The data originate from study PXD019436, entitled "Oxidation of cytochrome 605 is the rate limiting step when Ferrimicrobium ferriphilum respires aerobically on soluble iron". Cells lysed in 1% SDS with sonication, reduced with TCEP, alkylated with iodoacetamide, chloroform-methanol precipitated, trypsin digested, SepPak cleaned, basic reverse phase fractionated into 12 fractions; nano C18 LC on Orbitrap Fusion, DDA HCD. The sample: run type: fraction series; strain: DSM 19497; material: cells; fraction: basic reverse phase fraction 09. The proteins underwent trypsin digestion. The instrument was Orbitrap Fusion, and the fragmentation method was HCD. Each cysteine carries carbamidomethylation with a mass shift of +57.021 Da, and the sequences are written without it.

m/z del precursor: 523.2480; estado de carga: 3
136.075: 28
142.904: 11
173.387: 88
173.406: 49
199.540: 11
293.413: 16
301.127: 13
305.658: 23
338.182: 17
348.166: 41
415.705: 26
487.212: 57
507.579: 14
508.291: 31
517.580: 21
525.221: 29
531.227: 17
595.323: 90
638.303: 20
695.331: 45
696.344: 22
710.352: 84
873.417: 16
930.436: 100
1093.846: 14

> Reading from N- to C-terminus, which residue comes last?
It is arginine (R).

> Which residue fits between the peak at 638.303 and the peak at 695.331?
Subtraction gives 57.028, which matches the residue mass of glycine (G) (57.021).

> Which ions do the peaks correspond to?
136.075 (immonium Y), 301.127 (b2+), 338.182 (y2+), 348.166 (b6++), 487.212 (b8++), 508.291 (y4+), 517.580 (precursor-NH3+++), 525.221 (b4+), 595.323 (y5+), 638.303 (b5+), 695.331 (b6+), 710.352 (y6+), 873.417 (y7+), 930.436 (y8+)

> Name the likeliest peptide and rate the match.
HYHSLGYDSGLYR, probability 99%

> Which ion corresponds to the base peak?
The peak at m/z 930.436 belongs to y8+, i.e. the last 8 residues (GYDSGLYR), charge 1+.

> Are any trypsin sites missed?
It has none.

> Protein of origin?
UDP-N-acetylglucosamine--N-acetylmuramyl-(Pentapeptide) pyrophosphoryl-undecaprenol N-acetylglucosamine transferase (murG, A0A0D8FUK8), residues 245 to 257.